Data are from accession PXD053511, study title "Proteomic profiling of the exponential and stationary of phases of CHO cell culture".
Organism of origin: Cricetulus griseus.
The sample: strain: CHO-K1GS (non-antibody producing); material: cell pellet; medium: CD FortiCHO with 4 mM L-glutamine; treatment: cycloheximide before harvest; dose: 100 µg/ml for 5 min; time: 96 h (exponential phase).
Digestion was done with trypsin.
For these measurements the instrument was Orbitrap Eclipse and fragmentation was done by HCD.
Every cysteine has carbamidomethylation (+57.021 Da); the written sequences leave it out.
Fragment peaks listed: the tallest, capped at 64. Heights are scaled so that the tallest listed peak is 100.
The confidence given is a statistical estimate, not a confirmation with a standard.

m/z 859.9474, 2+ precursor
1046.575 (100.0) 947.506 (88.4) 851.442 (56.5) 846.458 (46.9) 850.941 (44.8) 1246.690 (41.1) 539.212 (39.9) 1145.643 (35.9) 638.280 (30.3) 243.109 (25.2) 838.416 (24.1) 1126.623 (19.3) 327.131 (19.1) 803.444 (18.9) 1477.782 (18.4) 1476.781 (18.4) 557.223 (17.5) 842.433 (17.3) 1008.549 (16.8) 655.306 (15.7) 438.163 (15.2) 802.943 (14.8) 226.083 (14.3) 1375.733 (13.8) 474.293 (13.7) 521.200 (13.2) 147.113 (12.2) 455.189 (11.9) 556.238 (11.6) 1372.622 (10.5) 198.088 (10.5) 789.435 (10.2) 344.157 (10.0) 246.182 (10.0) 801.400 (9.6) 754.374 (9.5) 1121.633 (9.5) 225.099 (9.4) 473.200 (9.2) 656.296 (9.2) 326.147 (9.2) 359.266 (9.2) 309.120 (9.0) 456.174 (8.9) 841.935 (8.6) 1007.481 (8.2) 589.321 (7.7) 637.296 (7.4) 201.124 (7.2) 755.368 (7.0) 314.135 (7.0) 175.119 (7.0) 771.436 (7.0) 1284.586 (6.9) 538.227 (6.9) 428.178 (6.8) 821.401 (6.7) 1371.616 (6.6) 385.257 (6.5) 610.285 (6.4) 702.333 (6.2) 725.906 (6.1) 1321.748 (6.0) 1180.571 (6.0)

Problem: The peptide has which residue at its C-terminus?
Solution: Lysine (K).

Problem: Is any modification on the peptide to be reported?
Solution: No reportable modification.

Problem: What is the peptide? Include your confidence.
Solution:
#1 QNTETVVTGSLDDLVK | 99%

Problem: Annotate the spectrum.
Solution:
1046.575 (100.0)[y10] 947.506 (88.4)[y9] 851.442 (56.5)[precursor-H2O++ isotope] 846.458 (46.9)[y8] 850.941 (44.8)[precursor-H2O++] 1246.690 (41.1)[y12] 539.212 (39.9)[?] 1145.643 (35.9)[y11] 638.280 (30.3)[?] 243.109 (25.2)[b2] 838.416 (24.1)[?] 1126.623 (19.3)[?] 327.131 (19.1)[b3-NH3] 803.444 (18.9)[?] 1477.782 (18.4)[y14 isotope] 1476.781 (18.4)[y14] 557.223 (17.5)[b5-NH3] 842.433 (17.3)[?] 1008.549 (16.8)[?] 655.306 (15.7)[b6-H2O] 438.163 (15.2)[?] 802.943 (14.8)[?] 226.083 (14.3)[b2-NH3] 1375.733 (13.8)[y13] 474.293 (13.7)[y4] 521.200 (13.2)[?] 147.113 (12.2)[y1] 455.189 (11.9)[b4-H2O] 556.238 (11.6)[b5-H2O] 1372.622 (10.5)[?] 198.088 (10.5)[?] 789.435 (10.2)[y7] 344.157 (10.0)[b3] 246.182 (10.0)[y2] 801.400 (9.6)[?] 754.374 (9.5)[b7-H2O] 1121.633 (9.5)[?] 225.099 (9.4)[b2-H2O] 473.200 (9.2)[b4] 656.296 (9.2)[b6-NH3] 326.147 (9.2)[b3-H2O] 359.266 (9.2)[y3] 309.120 (9.0)[?] 456.174 (8.9)[b4-NH3] 841.935 (8.6)[?] 1007.481 (8.2)[?] 589.321 (7.7)[y5] 637.296 (7.4)[?] 201.124 (7.2)[internal TV] 755.368 (7.0)[?] 314.135 (7.0)[?] 175.119 (7.0)[?] 771.436 (7.0)[?] 1284.586 (6.9)[?] 538.227 (6.9)[?] 428.178 (6.8)[?] 821.401 (6.7)[?] 1371.616 (6.6)[?] 385.257 (6.5)[?] 610.285 (6.4)[?] 702.333 (6.2)[?] 725.906 (6.1)[?] 1321.748 (6.0)[?] 1180.571 (6.0)[?]

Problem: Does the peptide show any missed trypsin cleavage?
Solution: Zero.

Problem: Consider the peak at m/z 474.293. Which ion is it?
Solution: The identity of the m/z 474.293 peak is y4: the last 4 residues (DLVK), charge 1+.

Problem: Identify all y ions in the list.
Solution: y1, y2, y3, y4, y5, y7, y8, y9, y10, y11, y12, y13 and y14.

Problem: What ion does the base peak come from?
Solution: Ion y10 is the peak at m/z 1046.575: the last 10 residues (VTGSLDDLVK), charge 1+.